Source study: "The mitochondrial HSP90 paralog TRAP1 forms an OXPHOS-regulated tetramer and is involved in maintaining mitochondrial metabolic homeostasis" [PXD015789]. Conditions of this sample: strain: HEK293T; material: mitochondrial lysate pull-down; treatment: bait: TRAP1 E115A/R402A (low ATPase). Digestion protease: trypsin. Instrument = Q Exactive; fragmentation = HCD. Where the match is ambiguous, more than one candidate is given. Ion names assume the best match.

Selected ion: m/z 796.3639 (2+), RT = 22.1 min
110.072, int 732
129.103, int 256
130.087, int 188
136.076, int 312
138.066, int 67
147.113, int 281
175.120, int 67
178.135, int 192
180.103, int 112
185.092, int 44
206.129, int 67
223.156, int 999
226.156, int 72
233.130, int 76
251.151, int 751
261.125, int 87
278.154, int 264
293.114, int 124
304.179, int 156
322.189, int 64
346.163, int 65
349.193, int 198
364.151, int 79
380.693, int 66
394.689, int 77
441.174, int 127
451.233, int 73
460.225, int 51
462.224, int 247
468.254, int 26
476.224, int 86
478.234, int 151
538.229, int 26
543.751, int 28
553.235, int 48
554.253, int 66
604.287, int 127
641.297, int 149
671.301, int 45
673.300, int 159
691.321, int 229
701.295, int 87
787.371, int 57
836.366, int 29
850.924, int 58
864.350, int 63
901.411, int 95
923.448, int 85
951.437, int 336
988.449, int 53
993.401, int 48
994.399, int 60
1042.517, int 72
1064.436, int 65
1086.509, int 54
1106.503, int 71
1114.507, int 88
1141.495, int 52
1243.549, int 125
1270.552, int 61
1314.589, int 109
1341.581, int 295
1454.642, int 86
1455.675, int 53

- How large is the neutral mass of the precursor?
  Computed: 1590.713 Da. Method: (m/z − 1.00728) × 2.

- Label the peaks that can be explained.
  147.113 is y1; 278.154 is y2; 349.193 is y3; 478.234 is y4; 641.297 is y5; 901.411 is y7; 988.449 is y8; 1141.495 is y9; 1270.552 is y10; 1341.581 is y11; 671.301 is y11 2+; 251.151 is b2; 322.189 is b3; 451.233 is b4; 604.287 is b5; 691.321 is b6; 346.163 is b6 2+; 394.689 is b7 2+; 951.437 is b8; 476.224 is b8 2+; 1114.507 is b9; 1243.549 is b10; 1314.589 is b11; 129.103 is y1-H2O; 130.087 is y1-NH3; 261.125 is y2-NH3; 460.225 is y4-H2O; 304.179 is b3-H2O; 673.300 is b6-H2O; 223.156 is a2; 923.448 is a8; 1086.509 is a9; 787.371 is precursor-H2O 2+; 185.092 is internal SP; 293.114 is internal YE; 364.151 is internal YEA; 441.174 is internal AEH(ox)S; 553.235 is internal PYYE; 110.072 is imm(H); 136.076 is imm(Y)

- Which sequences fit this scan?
  HLAEH(ox)SPYYEAMK [probable, 90%]

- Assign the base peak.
  The signal at m/z 223.156 corresponds to a2, namely the first 2 residues (HL), charge 1+, minus CO.

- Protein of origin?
  Heat shock protein 75 kDa, mitochondrial (TRAP1, Q12931), residues 506 to 518.

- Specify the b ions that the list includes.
  b2, b3, b4, b5, b6, b7, b8, b9, b10 and b11.

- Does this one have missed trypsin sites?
  No, none.